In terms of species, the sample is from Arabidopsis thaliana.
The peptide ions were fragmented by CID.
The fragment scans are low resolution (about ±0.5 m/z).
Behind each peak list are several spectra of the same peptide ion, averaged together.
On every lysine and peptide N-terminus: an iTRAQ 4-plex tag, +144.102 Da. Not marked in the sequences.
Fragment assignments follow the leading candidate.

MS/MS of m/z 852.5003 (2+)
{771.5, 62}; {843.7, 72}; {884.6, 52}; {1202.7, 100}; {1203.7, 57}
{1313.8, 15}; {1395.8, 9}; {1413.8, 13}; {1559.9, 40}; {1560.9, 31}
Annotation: 1202.7 (y9), 843.7 (parent-H2O++), 771.5 (b5), 1203.7 (y9 isotope), 884.6 (b6), 1413.8 (b11), 1395.8 (b11-H2O)
Proposed peptides:
  LEDLRIPPAYTK (highly likely)
Mods: only the fixed ones
Theoretical neutral mass: 1702.9861 Da
Matched intensity: 81%
Taxon: Arabidopsis thaliana
Order not fixed by the main ion series: L1-D3, L4-R5, P7-T11